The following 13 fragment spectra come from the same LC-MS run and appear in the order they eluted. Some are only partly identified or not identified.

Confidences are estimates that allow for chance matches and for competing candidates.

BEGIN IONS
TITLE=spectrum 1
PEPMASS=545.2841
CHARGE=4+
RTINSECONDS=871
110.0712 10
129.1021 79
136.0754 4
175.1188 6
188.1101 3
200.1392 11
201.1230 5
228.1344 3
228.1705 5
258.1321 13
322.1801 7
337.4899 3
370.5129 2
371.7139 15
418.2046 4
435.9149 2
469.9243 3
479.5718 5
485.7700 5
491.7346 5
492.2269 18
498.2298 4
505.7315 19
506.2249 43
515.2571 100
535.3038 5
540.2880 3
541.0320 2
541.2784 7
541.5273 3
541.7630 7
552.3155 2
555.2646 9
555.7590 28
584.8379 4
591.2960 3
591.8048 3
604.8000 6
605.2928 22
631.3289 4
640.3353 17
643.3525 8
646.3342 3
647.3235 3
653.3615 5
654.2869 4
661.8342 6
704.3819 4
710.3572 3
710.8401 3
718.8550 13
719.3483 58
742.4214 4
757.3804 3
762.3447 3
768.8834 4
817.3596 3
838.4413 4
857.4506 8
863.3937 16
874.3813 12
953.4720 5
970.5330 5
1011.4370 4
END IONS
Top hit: QS(-18.01)GGRGQYGHVVIDVKPNER (45%)
Interpreted peaks: 175.1188 y1 +R, 418.2046 y3 +NE, 515.2571 y4 +P, 258.1321 y4++, 643.3525 y5 +K, 322.1801 y5++, 742.4214 y6 +V, 371.7139 y6++, 857.4506 y7 +D, 970.5330 y8 +I, 485.7700 y8++, 535.3038 y9++ +V, 584.8379 y10++ +V, 653.3615 y11++ +H, 435.9149 y11+++, 505.7315 b10++, 337.4899 b10+++, 555.2646 b11++ +V, 370.5129 b11+++, 604.8000 b12++ +V, 718.8550 b14++ +ID, 479.5718 b14+++, 498.2298 y4-NH3, 541.0320 prec-NH3++++, 110.0712 immonium H, 136.0754 immonium Y

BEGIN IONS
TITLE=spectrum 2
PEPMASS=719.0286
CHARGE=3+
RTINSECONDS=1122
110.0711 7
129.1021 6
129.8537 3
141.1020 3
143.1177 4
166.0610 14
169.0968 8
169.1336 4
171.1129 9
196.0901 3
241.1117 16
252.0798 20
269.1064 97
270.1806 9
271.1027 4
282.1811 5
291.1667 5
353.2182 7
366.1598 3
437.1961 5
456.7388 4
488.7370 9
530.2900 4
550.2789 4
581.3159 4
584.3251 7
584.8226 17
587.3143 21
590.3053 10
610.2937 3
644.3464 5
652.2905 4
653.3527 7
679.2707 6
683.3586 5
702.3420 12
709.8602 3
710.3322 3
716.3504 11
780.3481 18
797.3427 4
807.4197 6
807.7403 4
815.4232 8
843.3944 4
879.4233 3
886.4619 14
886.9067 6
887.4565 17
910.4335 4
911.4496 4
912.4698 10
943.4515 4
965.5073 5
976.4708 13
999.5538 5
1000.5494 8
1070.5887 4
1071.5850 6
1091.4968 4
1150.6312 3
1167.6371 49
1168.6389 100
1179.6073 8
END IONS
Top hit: VAVISHDDKVDPVGAC(+71.04)VGM(+15.99)R (70%)
Interpreted peaks: 652.2905 y5, 780.3481 y7 +GA, 879.4233 y8 +V, 976.4708 y9 +P, 488.7370 y9++, 1091.4968 y10 +D, 843.3944 y15++, 886.9067 y16++ +S, 943.4515 y17++ +I, 171.1129 b2 +VA, 270.1806 b3 +V, 965.5073 b9, 1179.6073 b11 +VD, 590.3053 b11++, 716.3504 y7-CH4SO, 815.4232 y8-CH4SO, 912.4698 y9-CH4SO, 456.7388 y9-CH4SO++, 911.4496 y17-CH4SO++, 143.1177 a2, 110.0711 immonium H

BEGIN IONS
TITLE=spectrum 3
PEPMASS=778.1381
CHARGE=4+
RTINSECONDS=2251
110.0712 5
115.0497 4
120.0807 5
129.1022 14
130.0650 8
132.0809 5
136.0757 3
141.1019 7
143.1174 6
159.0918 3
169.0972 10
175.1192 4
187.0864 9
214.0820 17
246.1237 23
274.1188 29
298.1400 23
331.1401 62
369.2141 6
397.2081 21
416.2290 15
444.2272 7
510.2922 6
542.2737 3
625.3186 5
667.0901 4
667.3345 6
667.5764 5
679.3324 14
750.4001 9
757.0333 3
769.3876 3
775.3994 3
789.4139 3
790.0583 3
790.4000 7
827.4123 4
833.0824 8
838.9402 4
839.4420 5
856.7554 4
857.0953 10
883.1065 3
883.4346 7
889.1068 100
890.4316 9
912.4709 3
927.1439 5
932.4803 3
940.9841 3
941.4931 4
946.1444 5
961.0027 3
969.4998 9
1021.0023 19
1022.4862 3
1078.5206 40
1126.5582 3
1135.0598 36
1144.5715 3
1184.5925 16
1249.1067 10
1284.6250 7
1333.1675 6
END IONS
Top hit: SWGIPAEVIDCGGFKTRFPEESQASVAAR as its M+1 isotope (99%)
Mods: none
Molecular formula: C137H210N38O43S
From protein: Phosphoribosylglycinamide formyltransferase (purN, B2URM1)
Protein positions: 52-80
Interpreted peaks: 175.1192 y1 +R, 789.4139 y8, 1144.5715 y11 +PEE, 838.9402 y15++, 912.4709 y16++ +F, 940.9841 y17++ +G, 969.4998 y18++ +G, 1021.0023 y19++ +C, 1078.5206 y20++ +D, 1135.0598 y21++ +I, 757.0333 y21+++, 1184.5925 y22++ +V, 790.0583 y22+++, 1249.1067 y23++ +E, 833.0824 y23+++, 1284.6250 y24++ +A, 856.7554 y24+++, 1333.1675 y25++ +P, 889.1068 y25+++, 274.1188 b2 +SW, 331.1401 b3 +G, 444.2272 b4 +I, 1126.5582 y11-H2O, 932.4803 y17-NH3++, 246.1237 a2, 416.2290 a4, 115.0497 internal GG, 141.1019 internal PA-CO, 169.0972 internal PA, 298.1400 internal PAE, 397.2081 internal PAEV, 510.2922 internal PAEVI, 625.3186 internal PAEVID, 120.0807 immonium F, 159.0918 immonium W, 790.4000 y22+++ isotope, 839.4420 y15++ isotope, 857.0953 y24+++ isotope, 941.4931 y17++ isotope

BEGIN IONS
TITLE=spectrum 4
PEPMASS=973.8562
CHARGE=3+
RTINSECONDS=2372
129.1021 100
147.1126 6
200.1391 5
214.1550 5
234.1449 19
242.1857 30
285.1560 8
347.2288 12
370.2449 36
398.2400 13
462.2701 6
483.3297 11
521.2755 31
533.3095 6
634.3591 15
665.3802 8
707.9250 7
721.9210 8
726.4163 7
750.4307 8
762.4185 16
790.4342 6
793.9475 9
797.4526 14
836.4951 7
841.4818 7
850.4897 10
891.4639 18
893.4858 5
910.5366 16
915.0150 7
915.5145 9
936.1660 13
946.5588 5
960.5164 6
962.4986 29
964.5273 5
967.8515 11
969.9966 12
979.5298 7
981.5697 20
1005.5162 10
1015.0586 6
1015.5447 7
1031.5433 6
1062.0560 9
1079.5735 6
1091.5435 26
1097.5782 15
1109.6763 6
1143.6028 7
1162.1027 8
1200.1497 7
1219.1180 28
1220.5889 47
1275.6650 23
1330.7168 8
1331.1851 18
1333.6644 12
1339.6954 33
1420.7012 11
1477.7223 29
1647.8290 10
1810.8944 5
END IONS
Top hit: IKQINEALAKYGIGSIEEAEQLC(+71.04)LSK (90%)
Mods: propionamide on C23
Molecular formula: C128H215N33O42S
From protein: GGGtGRT protein (Amuc_1903, B2UNK1)
Protein positions: 11-36
Interpreted peaks: 147.1126 y1 +K, 234.1449 y2 +S, 347.2288 y3 +L, 521.2755 y4 +C(+71.04), 634.3591 y5 +L, 762.4185 y6 +Q, 891.4639 y7 +E, 962.4986 y8 +A, 1091.5435 y9 +E, 1220.5889 y10 +E, 1333.6644 y11 +I, 1420.7012 y12 +S, 1477.7223 y13 +G, 1647.8290 y15 +GI, 1810.8944 y16 +Y, 969.9966 y17++ +K, 1005.5162 y18++ +A, 1062.0560 y19++ +L, 1097.5782 y20++ +A, 1162.1027 y21++ +E, 1219.1180 y22++ +N, 1275.6650 y23++ +I, 1339.6954 y24++ +Q, 936.1660 y25+++ +K, 242.1857 b2 +IK, 370.2449 b3 +Q, 483.3297 b4 +I, 726.4163 b6 +NE, 797.4526 b7 +A, 910.5366 b8 +L, 981.5697 b9 +A, 1109.6763 b10 +K, 665.3802 b12++ +YG, 721.9210 b13++ +I, 750.4307 b14++ +G, 793.9475 b15++ +S, 850.4897 b16++ +I, 915.0150 b17++ +E, 979.5298 b18++ +E, 1015.0586 b19++ +A, 1079.5735 b20++ +E, 1143.6028 b21++ +Q, 1200.1497 b22++ +L, 129.1021 y1-H2O, 1331.1851 y24-NH3++, 841.4818 b16-H2O++, 967.8515 prec-H2O+++, 200.1391 internal AK, 462.2701 internal KYGI, 915.5145 b17++ isotope

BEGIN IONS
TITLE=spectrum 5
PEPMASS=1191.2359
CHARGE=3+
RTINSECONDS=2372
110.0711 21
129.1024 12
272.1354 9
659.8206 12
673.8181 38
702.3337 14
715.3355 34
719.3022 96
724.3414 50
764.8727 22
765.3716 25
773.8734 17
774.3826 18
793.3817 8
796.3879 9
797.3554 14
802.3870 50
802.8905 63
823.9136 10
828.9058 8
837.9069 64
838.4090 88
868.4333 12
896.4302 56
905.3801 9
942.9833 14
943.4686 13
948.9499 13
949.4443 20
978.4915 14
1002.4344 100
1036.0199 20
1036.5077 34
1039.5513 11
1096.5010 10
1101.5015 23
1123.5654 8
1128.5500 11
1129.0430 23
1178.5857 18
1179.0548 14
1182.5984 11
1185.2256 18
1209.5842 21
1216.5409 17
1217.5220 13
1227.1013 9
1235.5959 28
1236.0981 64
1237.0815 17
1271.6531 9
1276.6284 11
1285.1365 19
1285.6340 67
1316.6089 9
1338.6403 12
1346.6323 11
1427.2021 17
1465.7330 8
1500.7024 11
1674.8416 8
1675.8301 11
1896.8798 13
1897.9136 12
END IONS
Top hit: RDGYGTFVPCLHTVGAPLADGQVDVPWPCNEEK as its M+1 isotope (99%)
Mods: none
Molecular formula: C158H236N42O49S2
From protein: Phosphoenolpyruvate carboxykinase [GTP] (pckG, B2URF0)
Protein positions: 171-203
Interpreted peaks: 719.3022 y6, 905.3801 y7 +W, 1002.4344 y8 +P, 1101.5015 y9 +V, 1216.5409 y10 +D, 1500.7024 y13 +GQV, 1896.8798 y17, 948.9499 y17++, 272.1354 b2 +RD, 797.3554 b7, 896.4302 b8 +V, 1096.5010 b10 +PC, 1209.5842 b11 +L, 1346.6323 b12 +H, 673.8181 b12++, 724.3414 b13++ +T, 773.8734 b14++ +V, 802.3870 b15++ +G, 837.9069 b16++ +A, 942.9833 b18++ +PL, 978.4915 b19++ +A, 1036.0199 b20++ +D, 1128.5500 b22++ +GQ, 1235.5959 b24++ +VD, 1285.1365 b25++ +V, 129.1024 y1-H2O, 715.3355 b13-H2O++, 764.8727 b14-H2O++, 765.3716 b14-NH3++, 793.3817 b15-H2O++, 828.9058 b16-H2O++, 1227.1013 b24-NH3++, 1276.6284 b25-NH3++, 868.4333 a8, 1185.2256 prec-NH3+++, 110.0711 immonium H, 802.8905 b15++ isotope, 838.4090 b16++ isotope, 949.4443 y17++ isotope, 1129.0430 b22++ isotope, 1236.0981 b24++ isotope, 1285.6340 b25++ isotope

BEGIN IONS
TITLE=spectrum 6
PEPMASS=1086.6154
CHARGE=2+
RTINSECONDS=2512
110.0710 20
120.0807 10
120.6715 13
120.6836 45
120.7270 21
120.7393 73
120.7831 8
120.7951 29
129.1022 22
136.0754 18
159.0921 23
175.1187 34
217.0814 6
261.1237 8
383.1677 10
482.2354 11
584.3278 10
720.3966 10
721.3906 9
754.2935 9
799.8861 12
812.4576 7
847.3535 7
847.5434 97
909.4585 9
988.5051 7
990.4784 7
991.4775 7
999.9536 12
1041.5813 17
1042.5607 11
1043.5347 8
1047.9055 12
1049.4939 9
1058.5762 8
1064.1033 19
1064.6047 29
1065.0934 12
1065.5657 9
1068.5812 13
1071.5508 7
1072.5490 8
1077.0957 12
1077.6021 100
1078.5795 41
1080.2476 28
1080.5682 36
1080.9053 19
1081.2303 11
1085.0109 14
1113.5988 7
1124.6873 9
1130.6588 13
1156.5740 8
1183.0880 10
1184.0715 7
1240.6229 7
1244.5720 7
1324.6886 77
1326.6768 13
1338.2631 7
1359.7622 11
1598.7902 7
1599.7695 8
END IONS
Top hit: NREVLTVTQPADGIYLLLR as its M+1 isotope (60%)
Interpreted peaks: 175.1187 y1 +R, 847.5434 y7, 1130.6588 y10 +PAD, 1359.7622 y12 +TQ, 812.4576 b7, 1041.5813 b9 +TQ, 1324.6886 b12 +PAD, 383.1677 b3-NH3, 482.2354 b4-NH3, 1077.0957 prec-H2O++, 1077.6021 prec-NH3++, 136.0754 immonium Y

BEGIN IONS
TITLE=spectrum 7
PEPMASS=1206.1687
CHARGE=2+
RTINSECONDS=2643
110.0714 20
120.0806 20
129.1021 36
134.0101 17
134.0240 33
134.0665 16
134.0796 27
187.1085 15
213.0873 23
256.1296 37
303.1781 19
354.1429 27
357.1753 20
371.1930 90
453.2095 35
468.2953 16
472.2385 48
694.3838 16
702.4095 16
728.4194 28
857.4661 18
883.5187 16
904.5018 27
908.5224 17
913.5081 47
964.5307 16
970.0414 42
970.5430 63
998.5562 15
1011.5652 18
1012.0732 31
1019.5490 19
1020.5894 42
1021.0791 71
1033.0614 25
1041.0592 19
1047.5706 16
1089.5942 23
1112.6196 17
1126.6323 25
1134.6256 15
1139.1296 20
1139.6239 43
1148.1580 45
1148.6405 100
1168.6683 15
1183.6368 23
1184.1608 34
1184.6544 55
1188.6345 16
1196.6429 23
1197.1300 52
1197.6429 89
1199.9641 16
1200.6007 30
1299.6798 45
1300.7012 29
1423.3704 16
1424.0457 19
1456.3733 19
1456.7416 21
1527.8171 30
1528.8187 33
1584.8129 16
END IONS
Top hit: TPRLPETLLYDLDGKLITPSAP as its M+1 isotope (99%)
Mods: none
Molecular formula: C110H180N26O34
From protein: Uncharacterized protein (Amuc_0851, B2UQE9)
Protein positions: 86-107
Interpreted peaks: 187.1085 y2 +AP, 371.1930 y4 +PS, 472.2385 y5 +T, 883.5187 y9, 998.5562 y10 +D, 468.2953 b4, 694.3838 b6 +PE, 908.5224 b8 +TL, 1184.6544 b10 +LY, 1299.6798 b11 +D, 1527.8171 b13 +LD, 1584.8129 b14 +G, 913.5081 b16++ +KL, 970.0414 b17++ +I, 1020.5894 b18++ +T, 1112.6196 b20++ +PS, 256.1296 y3-H2O, 1019.5490 y19-H2O++, 904.5018 b16-H2O++, 1011.5652 b18-H2O++, 1012.0732 b18-NH3++, 1139.1296 b21-H2O++, 1139.6239 b21-NH3++, 1196.6429 prec-H2O++, 1197.1300 prec-NH3++, 357.1753 internal TPSA, 970.5430 b17++ isotope, 1528.8187 b13 isotope

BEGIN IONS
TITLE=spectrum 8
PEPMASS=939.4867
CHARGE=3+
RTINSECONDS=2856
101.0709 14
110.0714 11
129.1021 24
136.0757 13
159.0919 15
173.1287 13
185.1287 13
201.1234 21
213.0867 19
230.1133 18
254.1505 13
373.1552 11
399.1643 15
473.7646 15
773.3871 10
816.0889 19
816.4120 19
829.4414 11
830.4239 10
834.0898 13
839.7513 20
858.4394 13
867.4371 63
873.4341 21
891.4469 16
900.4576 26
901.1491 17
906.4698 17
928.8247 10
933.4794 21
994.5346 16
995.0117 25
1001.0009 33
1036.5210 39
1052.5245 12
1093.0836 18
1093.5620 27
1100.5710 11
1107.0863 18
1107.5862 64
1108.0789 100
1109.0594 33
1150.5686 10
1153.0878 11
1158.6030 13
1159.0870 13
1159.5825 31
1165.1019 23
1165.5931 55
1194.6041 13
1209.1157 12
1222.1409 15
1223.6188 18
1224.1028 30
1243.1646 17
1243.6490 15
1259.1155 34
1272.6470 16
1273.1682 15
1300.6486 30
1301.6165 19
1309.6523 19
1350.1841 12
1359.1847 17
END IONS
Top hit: LALADFIAPEGVRDYVGAMAVSIHGSR as its M+1 isotope (60%)
Interpreted peaks: 1001.0009 y19++, 1036.5210 y20++ +A, 1093.0836 y21++ +I, 1224.1028 y23++ +DF, 185.1287 b2 +LA, 816.4120 b15++, 933.4794 prec-NH3+++, 110.0714 immonium H, 136.0757 immonium Y

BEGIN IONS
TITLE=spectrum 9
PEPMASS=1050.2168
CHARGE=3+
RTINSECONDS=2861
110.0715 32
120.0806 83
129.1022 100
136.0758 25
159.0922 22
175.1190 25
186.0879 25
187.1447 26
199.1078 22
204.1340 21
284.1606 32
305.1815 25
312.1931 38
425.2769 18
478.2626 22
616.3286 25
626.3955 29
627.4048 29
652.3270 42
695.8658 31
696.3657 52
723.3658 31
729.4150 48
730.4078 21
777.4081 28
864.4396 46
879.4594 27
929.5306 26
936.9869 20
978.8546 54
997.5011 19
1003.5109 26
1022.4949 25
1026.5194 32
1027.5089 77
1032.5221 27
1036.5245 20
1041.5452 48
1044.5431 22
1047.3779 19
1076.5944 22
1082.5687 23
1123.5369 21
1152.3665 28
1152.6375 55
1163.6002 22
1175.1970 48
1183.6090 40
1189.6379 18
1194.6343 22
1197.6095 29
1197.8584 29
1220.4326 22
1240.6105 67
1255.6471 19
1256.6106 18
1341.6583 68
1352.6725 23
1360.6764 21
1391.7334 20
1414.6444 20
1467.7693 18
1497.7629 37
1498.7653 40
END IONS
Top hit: SASLKEISLFEQGFLGVTGGVYSNGTSLTGK as its M+1 isotope (90%)
Mods: none
Molecular formula: C140H223N35O47
From protein: AsmA-like C-terminal domain-containing protein (Amuc_1639, B2UM15)
Protein positions: 411-441
Interpreted peaks: 204.1340 y2 +GK, 305.1815 y3 +T, 777.4081 y8, 864.4396 y9 +S, 1027.5089 y10 +Y, 1183.6090 y12 +GV, 1240.6105 y13 +G, 1341.6583 y14 +T, 1497.7629 y16 +GV, 879.4594 y18++ +FL, 1036.5245 y21++ +EQG, 616.3286 b6, 729.4150 b7 +I, 929.5306 b9 +SL, 1076.5944 b10 +F, 695.8658 b13++ +EQG, 129.1022 y1-H2O, 120.0806 immonium F, 136.0758 immonium Y, 696.3657 b13++ isotope, 1498.7653 y16 isotope

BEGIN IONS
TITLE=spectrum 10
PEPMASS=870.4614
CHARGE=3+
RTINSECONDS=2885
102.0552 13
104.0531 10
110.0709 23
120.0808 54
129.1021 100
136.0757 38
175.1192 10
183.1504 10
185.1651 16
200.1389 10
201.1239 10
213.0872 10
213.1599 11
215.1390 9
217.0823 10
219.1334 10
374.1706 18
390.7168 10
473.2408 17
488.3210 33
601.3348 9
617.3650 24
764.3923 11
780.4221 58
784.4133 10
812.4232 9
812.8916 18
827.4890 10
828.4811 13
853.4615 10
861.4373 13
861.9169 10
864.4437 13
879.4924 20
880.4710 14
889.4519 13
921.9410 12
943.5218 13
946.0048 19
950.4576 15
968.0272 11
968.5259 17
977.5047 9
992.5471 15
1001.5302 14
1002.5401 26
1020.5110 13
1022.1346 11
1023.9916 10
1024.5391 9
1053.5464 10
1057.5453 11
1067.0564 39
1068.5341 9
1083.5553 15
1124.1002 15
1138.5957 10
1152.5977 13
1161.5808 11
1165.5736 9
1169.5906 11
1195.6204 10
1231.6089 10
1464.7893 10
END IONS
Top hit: DVLQIVYRRPDGDYSIIELGSSL as its M+1 isotope (75%)
Interpreted peaks: 219.1334 y2 +SL, 1020.5110 y18++, 764.3923 b13++, 889.4519 b15++ +YS, 946.0048 b16++ +I, 1002.5401 b17++ +I, 1067.0564 b18++ +E, 1195.6204 b21++ +LGS, 201.1239 y2-H2O, 1068.5341 y19-NH3++, 864.4437 prec-NH3+++, 102.0552 immonium E, 136.0757 immonium Y

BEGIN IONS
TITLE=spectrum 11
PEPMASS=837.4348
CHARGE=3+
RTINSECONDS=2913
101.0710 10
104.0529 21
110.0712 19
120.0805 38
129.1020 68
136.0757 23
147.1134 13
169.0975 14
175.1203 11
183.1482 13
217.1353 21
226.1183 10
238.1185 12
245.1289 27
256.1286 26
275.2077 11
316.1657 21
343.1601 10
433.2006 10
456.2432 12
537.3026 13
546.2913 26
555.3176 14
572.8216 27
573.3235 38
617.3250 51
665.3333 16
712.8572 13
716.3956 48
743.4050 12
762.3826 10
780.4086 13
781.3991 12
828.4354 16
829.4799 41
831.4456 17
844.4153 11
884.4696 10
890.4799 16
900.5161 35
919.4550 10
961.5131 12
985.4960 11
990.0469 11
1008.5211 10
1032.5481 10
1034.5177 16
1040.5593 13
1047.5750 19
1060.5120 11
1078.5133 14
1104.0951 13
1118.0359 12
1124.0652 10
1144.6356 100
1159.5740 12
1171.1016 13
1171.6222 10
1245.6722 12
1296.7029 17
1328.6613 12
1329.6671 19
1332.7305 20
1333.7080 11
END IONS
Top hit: TTGTLVSMETGVSTPFALVALEER as its M+1 isotope (99%)
Mods: none
Molecular formula: C109H181N27O38S
From protein: Large ribosomal subunit assembly factor BipA (bipA, B2UQ24)
Protein positions: 489-512
Interpreted peaks: 175.1203 y1 +R, 433.2006 y3 +EE, 546.2913 y4 +L, 617.3250 y5 +A, 716.3956 y6 +V, 829.4799 y7 +L, 900.5161 y8 +A, 1047.5750 y9 +F, 1144.6356 y10 +P, 572.8216 y10++, 1245.6722 y11 +T, 1332.7305 y12 +S, 573.3235 b6, 1078.5133 b11, 343.1601 b4-H2O, 456.2432 b5-H2O, 555.3176 b6-H2O, 1060.5120 b11-H2O, 1159.5740 b12-H2O, 217.1353 internal PF-CO, 245.1289 internal PF, 316.1657 internal PFA, 104.0529 immonium M, 120.0805 immonium F

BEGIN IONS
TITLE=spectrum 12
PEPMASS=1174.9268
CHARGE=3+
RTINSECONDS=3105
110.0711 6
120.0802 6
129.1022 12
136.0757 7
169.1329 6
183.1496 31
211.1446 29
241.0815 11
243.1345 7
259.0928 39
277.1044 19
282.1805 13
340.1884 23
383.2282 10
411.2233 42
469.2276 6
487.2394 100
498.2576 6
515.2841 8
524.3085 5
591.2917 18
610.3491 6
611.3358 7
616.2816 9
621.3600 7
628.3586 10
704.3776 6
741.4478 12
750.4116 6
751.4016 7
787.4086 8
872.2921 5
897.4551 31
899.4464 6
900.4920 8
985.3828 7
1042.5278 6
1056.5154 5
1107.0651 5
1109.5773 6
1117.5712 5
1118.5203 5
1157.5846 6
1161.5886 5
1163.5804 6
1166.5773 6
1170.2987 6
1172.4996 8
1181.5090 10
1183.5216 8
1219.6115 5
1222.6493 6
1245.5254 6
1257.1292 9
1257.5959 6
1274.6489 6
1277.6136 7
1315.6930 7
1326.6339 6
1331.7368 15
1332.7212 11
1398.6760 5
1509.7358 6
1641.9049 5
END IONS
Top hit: ISSINLIPEHNIPVIFDDSYEDIPLAEPIEE as its M+1 isotope (70%) or ISSINLIPEHN(+0.98)IPVIFDDSYEDIPLAEPIEE (15%)
The extra dalton could be deamidation or an isotope peak.
From protein: Polypeptide-transport-associated domain protein FtsQ-type (Amuc_0662, B2UPW4)
Protein positions: 269-299
Interpreted peaks, taking the likeliest candidate: 277.1044 y2 +EE, 487.2394 y4 +PI, 616.2816 y5 +E, 897.4551 y8 +PLA, 515.2841 b5, 628.3586 b6 +L, 741.4478 b7 +I, 1331.7368 b12, 259.0928 y2-H2O, 469.2276 y4-H2O, 383.2282 b4-H2O, 498.2576 b5-NH3, 610.3491 b6-H2O, 611.3358 b6-NH3, 1509.7358 b27-NH3++, 183.1496 internal IP-CO, 211.1446 internal IP, 243.1345 internal IE, 282.1805 internal PLA, 340.1884 internal IPE, 411.2233 internal PLAE, 591.2917 internal PEHNI, 621.3600 internal PLAEPI, 110.0711 immonium H, 120.0802 immonium F, 136.0757 immonium Y

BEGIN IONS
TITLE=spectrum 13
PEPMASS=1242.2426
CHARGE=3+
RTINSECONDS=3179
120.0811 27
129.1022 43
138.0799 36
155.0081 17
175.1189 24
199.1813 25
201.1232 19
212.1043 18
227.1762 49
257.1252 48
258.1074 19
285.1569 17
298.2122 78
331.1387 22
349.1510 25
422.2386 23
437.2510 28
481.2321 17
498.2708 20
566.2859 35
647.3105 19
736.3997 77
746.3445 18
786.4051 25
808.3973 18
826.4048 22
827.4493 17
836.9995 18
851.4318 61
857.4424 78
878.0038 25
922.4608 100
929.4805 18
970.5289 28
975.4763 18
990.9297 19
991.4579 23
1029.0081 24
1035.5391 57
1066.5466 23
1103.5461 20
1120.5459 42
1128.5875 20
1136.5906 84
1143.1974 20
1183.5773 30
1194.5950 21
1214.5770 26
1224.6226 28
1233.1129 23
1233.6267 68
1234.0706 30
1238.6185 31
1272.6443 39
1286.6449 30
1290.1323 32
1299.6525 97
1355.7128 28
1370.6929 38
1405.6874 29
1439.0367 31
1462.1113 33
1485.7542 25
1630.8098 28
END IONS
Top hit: FNSISISGYHMQEAGATADLEMAYTLADGLEYVR as its M+1 isotope (45%) or FNSISISGYHMQ(+0.98)EAGATADLEMAYTLADGLEYVR (40%)
The extra dalton could be deamidation or an isotope peak.
From protein: methylmalonyl-CoA mutase (Amuc_1983, B2UNS8)
Protein positions: 226-259
Interpreted peaks, taking the likeliest candidate: 175.1189 y1 +R, 437.2510 y3 +YV, 566.2859 y4 +E, 736.3997 y6 +GL, 851.4318 y7 +D, 922.4608 y8 +A, 1035.5391 y9 +L, 1136.5906 y10 +T, 1299.6525 y11 +Y, 1370.6929 y12 +A, 349.1510 b3 +FNS, 990.9297 b19++, 331.1387 b3-H2O, 258.1074 internal EAG, 120.0811 immonium F

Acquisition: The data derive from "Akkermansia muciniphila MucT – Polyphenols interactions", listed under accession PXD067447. The sample derives from Akkermansia muciniphila ATCC BAA-835. Experimental condition: strain: MucT (ATCC BAA-835); material: cells; medium: basal medium; treatment: vehicle control; time: 12 h. Proteolysis was carried out with trypsin. Mass spectrometer: Orbitrap Exploris 480. Fragmentation method: HCD.